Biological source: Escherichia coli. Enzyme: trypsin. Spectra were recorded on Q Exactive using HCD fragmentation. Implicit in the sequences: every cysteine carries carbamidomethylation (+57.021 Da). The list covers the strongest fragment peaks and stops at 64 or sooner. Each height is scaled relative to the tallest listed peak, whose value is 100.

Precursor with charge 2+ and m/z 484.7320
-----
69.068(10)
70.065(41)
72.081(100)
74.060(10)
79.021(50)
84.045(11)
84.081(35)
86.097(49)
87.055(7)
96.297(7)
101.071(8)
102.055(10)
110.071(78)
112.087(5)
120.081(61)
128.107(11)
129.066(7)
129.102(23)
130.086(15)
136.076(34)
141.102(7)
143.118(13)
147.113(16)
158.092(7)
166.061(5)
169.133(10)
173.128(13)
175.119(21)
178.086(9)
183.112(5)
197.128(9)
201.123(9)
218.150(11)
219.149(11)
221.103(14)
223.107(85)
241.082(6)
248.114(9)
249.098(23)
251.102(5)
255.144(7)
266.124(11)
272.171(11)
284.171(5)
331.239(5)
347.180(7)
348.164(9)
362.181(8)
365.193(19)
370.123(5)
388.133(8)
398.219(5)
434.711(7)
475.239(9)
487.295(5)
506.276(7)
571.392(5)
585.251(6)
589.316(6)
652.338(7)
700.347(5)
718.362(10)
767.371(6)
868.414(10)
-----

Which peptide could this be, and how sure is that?
1) SYEEELAK (confident)

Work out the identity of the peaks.
imm E-H2O 84.045
imm K-NH3 84.081
imm L/I 86.097
imm E 102.055
y1-H2O 129.102
y1-NH3 130.086
imm Y 136.076
y1 147.113
y2-NH3 201.123
y2 218.150
a2 223.107
b2 251.102
internal EEE-H2O 370.123
internal EEE 388.133
y5 589.316
y6-H2O 700.347
y6 718.362

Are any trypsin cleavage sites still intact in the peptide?
Zero missed sites.

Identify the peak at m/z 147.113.
That peak, m/z 147.113, is y1: the last residue (K), charge 1+.